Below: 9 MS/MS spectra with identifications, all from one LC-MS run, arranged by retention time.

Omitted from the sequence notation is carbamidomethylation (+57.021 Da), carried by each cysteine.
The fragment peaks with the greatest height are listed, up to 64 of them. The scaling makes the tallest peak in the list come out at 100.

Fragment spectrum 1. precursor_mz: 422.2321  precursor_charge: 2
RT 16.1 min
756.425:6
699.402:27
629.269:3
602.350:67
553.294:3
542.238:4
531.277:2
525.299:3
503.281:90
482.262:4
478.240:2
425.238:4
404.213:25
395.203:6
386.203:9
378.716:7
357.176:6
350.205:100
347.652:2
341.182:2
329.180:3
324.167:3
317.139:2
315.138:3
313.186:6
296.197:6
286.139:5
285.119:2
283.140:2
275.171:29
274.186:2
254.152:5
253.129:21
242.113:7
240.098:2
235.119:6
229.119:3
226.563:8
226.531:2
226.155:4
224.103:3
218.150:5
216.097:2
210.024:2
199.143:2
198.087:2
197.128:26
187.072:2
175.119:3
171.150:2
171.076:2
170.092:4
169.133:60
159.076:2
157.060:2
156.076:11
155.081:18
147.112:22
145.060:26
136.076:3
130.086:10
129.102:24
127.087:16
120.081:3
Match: SGPVVEGAK (99%)
Theoretical neutral mass: 842.4498 Da
Error: -0.2 ppm
Matched intensity: 84%
Protein match: Ig-like domain (Group 3) (CBS1_04245, A0ABX5QRR5)
Labelled peaks: 147.112 (y_1+); 218.150 (y_2+); 275.171 (y_3+); 404.213 (y_4+); 503.281 (y_5+); 602.350 (y_6+); 699.402 (y_7+); 350.205 (y_7++); 756.425 (y_8+); 378.716 (y_8++); 145.060 (b_2+); 242.113 (b_3+); 341.182 (b_4+); 129.102 (y_1-H2O+); 130.086 (y_1-NH3+); 386.203 (y_4-H2O+); 224.103 (b_3-H2O+); 313.186 (a_4+); 127.087 (int GP-CO); 155.081 (int GP); 159.076 (int EG-CO); 169.133 (int PV-CO); 171.150 (int VV-CO); 187.072 (int EG); 197.128 (int PV); 199.143 (int VV); 229.119 (int VE); 286.139 (int VEG); 296.197 (int PVV); 357.176 (int VEGA); 425.238 (int PVVE); 482.262 (int PVVEG); 553.294 (int PVVEGA)

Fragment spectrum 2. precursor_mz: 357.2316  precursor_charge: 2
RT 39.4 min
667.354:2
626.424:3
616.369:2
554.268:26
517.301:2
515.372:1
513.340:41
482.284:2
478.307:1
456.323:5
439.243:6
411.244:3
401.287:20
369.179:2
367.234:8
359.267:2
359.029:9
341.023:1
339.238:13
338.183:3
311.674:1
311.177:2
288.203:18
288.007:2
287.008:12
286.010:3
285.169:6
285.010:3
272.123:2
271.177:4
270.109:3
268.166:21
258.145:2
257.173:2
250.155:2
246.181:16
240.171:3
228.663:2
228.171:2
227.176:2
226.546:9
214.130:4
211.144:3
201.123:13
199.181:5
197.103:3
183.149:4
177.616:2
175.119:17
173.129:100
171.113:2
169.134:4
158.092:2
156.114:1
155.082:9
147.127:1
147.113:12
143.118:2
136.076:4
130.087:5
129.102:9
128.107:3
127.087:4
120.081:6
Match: SLGPLVK (99%)
Theoretical neutral mass: 712.4483 Da
Error: +0.5 ppm
Matched intensity: 55%
Protein match: 4Fe-4S dicluster domain-containing protein (CBS1_01715, A0ABX5QUE9)
Labelled peaks: 147.113 (y_1+); 246.181 (y_2+); 359.267 (y_3+); 456.323 (y_4+); 228.663 (y_4++); 513.340 (y_5+); 257.173 (y_5++); 626.424 (y_6+); 201.123 (b_2+); 258.145 (b_3+); 129.102 (y_1-H2O+); 130.087 (y_1-NH3+); 228.171 (y_2-H2O+); 173.129 (a_2+); 127.087 (int GP-CO); 143.118 (int LG-CO); 155.082 (int GP); 171.113 (int LG); 183.149 (int PL-CO); 211.144 (int PL); 268.166 (int LGP); 367.234 (int GPLV)

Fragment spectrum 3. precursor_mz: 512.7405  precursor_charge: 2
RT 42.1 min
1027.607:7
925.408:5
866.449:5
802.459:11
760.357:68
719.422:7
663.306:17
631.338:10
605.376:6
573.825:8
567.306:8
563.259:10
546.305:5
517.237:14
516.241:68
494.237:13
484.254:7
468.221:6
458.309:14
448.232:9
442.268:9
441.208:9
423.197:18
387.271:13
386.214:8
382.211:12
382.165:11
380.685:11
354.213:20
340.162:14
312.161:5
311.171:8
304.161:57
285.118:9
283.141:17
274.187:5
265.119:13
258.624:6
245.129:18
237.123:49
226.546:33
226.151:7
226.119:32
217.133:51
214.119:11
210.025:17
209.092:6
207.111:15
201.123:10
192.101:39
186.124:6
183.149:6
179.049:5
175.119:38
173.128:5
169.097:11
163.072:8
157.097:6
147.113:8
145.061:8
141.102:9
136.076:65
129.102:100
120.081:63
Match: YTPFPDER (98%)
Theoretical neutral mass: 1023.4662 Da
Error: +0.3 ppm
Matched intensity: 39%
Protein match: Signal peptidase I (CBS1_01365, A0ABX5QQ93)
Labelled peaks: 175.119 (y_1+); 304.161 (y_2+); 516.241 (y_4+); 258.624 (y_4++); 663.306 (y_5+); 760.357 (y_6+); 380.685 (y_6++); 265.119 (b_2+); 237.123 (a_2+); 120.081 (immonium F); 136.076 (immonium Y)

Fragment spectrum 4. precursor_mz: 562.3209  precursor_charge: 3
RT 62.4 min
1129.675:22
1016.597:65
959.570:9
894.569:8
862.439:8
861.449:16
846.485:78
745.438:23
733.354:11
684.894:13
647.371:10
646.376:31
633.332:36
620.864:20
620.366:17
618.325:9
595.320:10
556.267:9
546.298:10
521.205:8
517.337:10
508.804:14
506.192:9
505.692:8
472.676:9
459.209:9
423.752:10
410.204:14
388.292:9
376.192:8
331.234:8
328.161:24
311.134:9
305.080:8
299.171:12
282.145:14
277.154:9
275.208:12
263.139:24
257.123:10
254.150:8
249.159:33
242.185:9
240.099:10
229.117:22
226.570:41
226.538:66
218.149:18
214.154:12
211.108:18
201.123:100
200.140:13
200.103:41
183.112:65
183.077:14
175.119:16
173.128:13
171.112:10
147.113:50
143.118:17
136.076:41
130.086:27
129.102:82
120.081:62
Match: EVAQQIGITVEELKK (99%)
Theoretical neutral mass: 1683.9407 Da
Error: +0.1 ppm
Matched intensity: 56%
Protein match: Pyruvate, phosphate dikinase (CBS1_01605, A0ABX5QQD2)
Labelled peaks: 147.113 (y_1+); 275.208 (y_2+); 388.292 (y_3+); 517.337 (y_4+); 646.376 (y_5+); 745.438 (y_6+); 846.485 (y_7+); 423.752 (y_7++); 959.570 (y_8+); 1016.597 (y_9+); 508.804 (y_9++); 1129.675 (y_10+); 229.117 (b_2+); 556.267 (b_5+); 129.102 (y_1-H2O+); 130.086 (y_1-NH3+); 620.366 (y_11-H2O++); 620.864 (y_11-NH3++); 684.894 (y_12-NH3++); 211.108 (b_2-H2O+); 282.145 (b_3-H2O+); 410.204 (b_4-H2O+); 201.123 (a_2+); 143.118 (int VA-CO); 171.112 (int VA); 200.103 (int AQ); 242.185 (int LK); 257.123 (int QQ); 299.171 (int VAQ); 328.161 (int AQQ); 459.209 (int TVEE)

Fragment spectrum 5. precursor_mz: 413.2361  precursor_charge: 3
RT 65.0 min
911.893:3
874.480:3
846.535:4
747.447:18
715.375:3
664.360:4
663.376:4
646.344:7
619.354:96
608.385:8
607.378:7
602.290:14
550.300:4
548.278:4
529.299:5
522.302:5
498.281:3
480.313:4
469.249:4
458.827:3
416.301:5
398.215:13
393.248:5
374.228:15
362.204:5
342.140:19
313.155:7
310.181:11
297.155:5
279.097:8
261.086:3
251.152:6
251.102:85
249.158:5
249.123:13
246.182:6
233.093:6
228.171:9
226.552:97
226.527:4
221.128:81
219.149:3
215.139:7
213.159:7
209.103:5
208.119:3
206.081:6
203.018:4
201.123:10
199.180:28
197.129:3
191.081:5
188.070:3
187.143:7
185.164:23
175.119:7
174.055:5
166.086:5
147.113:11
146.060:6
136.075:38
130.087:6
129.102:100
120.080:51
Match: DYIVKPFSIR (99%)
Theoretical neutral mass: 1236.6867 Da
Error: -0.2 ppm
Matched intensity: 36%
Protein match: DNA-binding response regulator (CBS1_08385, A0ABX5QTY5)
Labelled peaks: 175.119 (y_1+); 522.302 (y_4+); 747.447 (y_6+); 374.228 (y_6++); 846.535 (y_7+); 480.313 (y_8++); 279.097 (b_2+); 619.354 (b_5+); 310.181 (b_5++); 261.086 (b_2-H2O+); 251.102 (a_2+); 120.080 (immonium F); 136.075 (immonium Y)

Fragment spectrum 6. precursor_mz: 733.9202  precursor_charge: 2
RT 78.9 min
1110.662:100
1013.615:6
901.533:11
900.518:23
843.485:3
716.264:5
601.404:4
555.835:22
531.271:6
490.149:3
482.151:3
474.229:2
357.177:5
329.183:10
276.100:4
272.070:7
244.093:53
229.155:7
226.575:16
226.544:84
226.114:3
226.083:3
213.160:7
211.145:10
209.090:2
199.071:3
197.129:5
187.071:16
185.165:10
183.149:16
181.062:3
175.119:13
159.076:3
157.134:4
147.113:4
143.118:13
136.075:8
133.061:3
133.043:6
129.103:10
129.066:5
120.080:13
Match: DAGIPLGNQTVLLR (99%)
Theoretical neutral mass: 1465.8253 Da
Error: +0.4 ppm
Matched intensity: 57%
Protein match: L-lysine 2,3-aminomutase (ablA, A0ABX5QU99)
Labelled peaks: 175.119 (y_1+); 601.404 (y_5+); 900.518 (y_8+); 1013.615 (y_9+); 1110.662 (y_10+); 555.835 (y_10++); 187.071 (b_2+); 244.093 (b_3+); 357.177 (b_4+); 226.083 (b_3-H2O+); 159.076 (a_2+); 329.183 (a_4+); 129.066 (int AG); 183.149 (int IP-CO); 185.165 (int VL-CO); 211.145 (int IP); 213.160 (int VL)

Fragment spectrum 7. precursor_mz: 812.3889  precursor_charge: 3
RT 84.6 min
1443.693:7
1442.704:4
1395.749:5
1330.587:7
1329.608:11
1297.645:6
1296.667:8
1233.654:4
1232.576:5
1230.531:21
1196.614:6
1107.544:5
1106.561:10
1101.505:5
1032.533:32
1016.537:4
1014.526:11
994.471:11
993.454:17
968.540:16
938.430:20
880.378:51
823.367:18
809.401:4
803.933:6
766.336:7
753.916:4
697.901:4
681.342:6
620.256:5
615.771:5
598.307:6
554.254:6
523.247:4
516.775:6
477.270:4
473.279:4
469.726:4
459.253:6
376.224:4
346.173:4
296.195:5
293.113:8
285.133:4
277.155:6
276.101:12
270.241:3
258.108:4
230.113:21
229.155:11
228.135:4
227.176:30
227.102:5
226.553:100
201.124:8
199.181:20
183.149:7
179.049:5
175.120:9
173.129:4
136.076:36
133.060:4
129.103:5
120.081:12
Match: HFPAIDAGEYEVIIGGPDSYER (99%)
Theoretical neutral mass: 2434.1441 Da
Error: +0.3 ppm
Matched intensity: 37%
Protein match: Peptidase S8 (CBS1_04240, A0ABX5QRB4)
Labelled peaks: 175.120 (y_1+); 554.254 (y_4+); 766.336 (y_6+); 823.367 (y_7+); 880.378 (y_8+); 993.454 (y_9+); 1106.561 (y_10+); 285.133 (b_2+); 681.342 (b_6+); 809.401 (b_8+); 938.430 (b_9+); 469.726 (b_9++); 1101.505 (b_10+); 1230.531 (b_11+); 615.771 (b_11++); 1329.608 (b_12+); 1442.704 (b_13+); 228.135 (int IGG); 258.108 (int AGE); 120.081 (immonium F); 136.076 (immonium Y)

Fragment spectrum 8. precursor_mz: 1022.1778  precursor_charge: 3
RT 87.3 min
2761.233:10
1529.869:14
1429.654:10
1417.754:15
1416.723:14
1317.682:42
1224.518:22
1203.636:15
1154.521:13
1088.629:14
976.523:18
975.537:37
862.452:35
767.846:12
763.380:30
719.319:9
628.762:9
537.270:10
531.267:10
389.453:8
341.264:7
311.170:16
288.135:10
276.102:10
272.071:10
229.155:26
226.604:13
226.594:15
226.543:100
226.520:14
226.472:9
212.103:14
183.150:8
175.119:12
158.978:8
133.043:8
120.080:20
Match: GTFCVENCGKAPNVLVNDIIVSEATVEK picked at isotope +1 (90%)
Theoretical neutral mass: 3062.5053 Da
Matched intensity: 42%
Protein match: 4Fe-4S dicluster domain-containing protein (CBS1_01710, A0ABX5QQC3)
Labelled peaks: 763.380 (y_7+); 862.452 (y_8+); 975.537 (y_9+); 1088.629 (y_10+); 1203.636 (y_11+); 1317.682 (y_12+); 1529.869 (y_14+); 1224.518 (b_11+); 767.846 (b_14++); 288.135 (b_3-H2O+); 311.170 (int PNV); 120.080 (immonium F); 133.043 (immonium C(cam))

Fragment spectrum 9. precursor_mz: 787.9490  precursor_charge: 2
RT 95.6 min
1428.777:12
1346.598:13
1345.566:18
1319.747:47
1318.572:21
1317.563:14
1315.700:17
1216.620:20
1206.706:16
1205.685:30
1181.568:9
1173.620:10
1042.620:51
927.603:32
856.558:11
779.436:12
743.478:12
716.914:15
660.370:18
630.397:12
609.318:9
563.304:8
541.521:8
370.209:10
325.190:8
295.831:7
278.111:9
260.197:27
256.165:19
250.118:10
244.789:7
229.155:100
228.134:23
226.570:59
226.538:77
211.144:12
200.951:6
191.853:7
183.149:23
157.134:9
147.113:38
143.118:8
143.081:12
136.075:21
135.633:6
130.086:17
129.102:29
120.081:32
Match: AAINYDALIRDVLK (99%)
Theoretical neutral mass: 1573.8828 Da
Error: +0.4 ppm
Matched intensity: 51%
Protein match: ABC transporter substrate-binding protein (CBS1_09695, A0ABX5QTY2)
Labelled peaks: 147.113 (y_1+); 260.197 (y_2+); 630.397 (y_5+); 743.478 (y_6+); 856.558 (y_7+); 927.603 (y_8+); 1042.620 (y_9+); 1205.685 (y_10+); 1319.747 (y_11+); 660.370 (y_11++); 716.914 (y_12++); 143.081 (b_2+); 256.165 (b_3+); 370.209 (b_4+); 1216.620 (b_11+); 1315.700 (b_12+); 1428.777 (b_13+); 129.102 (y_1-H2O+); 130.086 (y_1-NH3+); 779.436 (precursor-NH3++); 228.134 (int IN); 250.118 (int NY-CO); 278.111 (int NY); 136.075 (immonium Y)

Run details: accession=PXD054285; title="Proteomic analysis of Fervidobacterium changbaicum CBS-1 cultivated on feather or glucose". This sample is of Fervidobacterium changbaicum origin. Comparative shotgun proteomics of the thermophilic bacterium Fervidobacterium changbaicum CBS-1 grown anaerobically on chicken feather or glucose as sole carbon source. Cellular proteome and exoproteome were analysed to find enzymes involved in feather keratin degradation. Experimental condition: strain: CBS-1; genome: CP026721. The protein sample was treated with trypsin for digestion. For these measurements the instrument was Orbitrap Exploris 480.